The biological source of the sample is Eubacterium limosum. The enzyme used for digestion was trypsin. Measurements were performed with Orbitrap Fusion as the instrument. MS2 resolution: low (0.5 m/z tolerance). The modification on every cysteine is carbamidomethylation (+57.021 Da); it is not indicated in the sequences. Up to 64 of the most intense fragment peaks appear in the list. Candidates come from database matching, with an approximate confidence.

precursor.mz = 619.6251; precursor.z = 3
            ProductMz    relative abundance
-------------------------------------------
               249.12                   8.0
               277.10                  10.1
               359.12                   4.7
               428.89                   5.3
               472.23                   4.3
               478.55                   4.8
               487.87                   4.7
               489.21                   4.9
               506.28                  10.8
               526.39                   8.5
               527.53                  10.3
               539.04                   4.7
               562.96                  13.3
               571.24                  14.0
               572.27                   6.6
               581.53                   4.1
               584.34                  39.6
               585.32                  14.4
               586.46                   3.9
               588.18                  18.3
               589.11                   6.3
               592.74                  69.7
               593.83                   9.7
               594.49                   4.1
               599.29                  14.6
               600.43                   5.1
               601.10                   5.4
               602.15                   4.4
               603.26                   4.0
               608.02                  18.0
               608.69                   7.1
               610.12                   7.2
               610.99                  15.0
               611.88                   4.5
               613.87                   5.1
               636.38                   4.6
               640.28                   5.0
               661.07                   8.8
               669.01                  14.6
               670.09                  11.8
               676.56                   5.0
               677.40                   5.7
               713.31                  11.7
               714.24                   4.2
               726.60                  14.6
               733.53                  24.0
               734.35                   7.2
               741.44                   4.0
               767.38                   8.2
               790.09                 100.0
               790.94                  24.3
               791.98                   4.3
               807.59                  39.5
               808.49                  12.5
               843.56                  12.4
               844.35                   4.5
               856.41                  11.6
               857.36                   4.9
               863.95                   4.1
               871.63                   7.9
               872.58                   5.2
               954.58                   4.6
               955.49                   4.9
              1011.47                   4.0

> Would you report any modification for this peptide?
No modifications to list.

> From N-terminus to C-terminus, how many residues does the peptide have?
17 residues long.

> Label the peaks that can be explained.
428.89: y8++
562.96: y15+++
571.24: y5
572.27: y5 isotope
592.74: y11++
661.07: y12++
726.60: y13++
741.44: y7
807.59: y14++
843.56: y15++
856.41: y8
857.36: y8 isotope
955.49: y9

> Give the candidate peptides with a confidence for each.
GNAYMHEVVDAVTEGHK, probability 99%